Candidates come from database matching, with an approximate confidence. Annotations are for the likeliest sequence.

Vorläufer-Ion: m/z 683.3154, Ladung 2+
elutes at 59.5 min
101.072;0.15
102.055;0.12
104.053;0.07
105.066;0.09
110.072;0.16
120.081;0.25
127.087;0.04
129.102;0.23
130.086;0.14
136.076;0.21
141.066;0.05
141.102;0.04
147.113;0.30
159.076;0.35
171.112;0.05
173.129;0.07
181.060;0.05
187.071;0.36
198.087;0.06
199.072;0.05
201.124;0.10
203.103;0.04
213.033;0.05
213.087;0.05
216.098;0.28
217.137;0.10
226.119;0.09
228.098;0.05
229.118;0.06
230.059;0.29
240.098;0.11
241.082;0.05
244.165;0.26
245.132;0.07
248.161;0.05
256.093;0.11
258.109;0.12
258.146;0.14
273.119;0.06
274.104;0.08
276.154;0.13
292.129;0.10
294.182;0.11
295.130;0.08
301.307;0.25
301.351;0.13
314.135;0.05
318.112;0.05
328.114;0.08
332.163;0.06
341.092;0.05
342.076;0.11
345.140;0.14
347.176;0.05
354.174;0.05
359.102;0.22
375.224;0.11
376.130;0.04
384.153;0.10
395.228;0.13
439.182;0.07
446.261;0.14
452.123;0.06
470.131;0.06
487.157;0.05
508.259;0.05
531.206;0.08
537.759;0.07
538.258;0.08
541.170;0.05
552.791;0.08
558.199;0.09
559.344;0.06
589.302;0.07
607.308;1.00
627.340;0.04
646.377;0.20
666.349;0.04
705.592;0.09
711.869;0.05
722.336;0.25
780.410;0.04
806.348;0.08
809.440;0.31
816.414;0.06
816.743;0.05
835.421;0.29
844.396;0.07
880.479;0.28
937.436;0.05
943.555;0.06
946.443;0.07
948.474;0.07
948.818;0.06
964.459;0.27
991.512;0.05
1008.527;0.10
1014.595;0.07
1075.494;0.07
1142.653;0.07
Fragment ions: 147.11 -> y1, 294.18 -> y2, 395.23 -> y3, 607.31 -> y5, 722.34 -> y6, 835.42 -> y7, 964.46 -> y8, 187.07 -> b2, 274.10 -> b3, 531.21 -> b5, 129.10 -> y1-H2O, 130.09 -> y1-NH3, 589.30 -> y5-H2O, 946.44 -> y8-H2O, 1075.49 -> y9-NH3, 537.76 -> y9-H2O 2+, 256.09 -> b3-H2O, 384.15 -> b4-H2O, 159.08 -> a2, 314.14 -> int PDT, 328.11 -> int DPD, 345.14 -> int SQE, 101.07 -> imm(Q), 102.06 -> imm(E), 120.08 -> imm(F), 538.26 -> y9-H2O 2+ isotope
Best candidate: DASQELDPDTFK (confidence 99%)
Elemental formula: C58H88N14O24
Mass error: +4.9 ppm
Bonds covered: 9 of 11
From protein: Islet cell autoantigen 1-like protein (Ica1l, Q3TY65)
Residues whose order the peaks leave open: D1-A2, P8-D9

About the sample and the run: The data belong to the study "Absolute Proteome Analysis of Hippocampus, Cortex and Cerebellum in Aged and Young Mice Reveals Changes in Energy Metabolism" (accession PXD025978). The sample comes from Mus musculus. The sample: strain: C57BL/10J; extract: SDS lysate, MED FASP LysC and trypsin digest. Protease used: trypsin. Note that the data were acquired on Q Exactive HF with HCD fragmentation.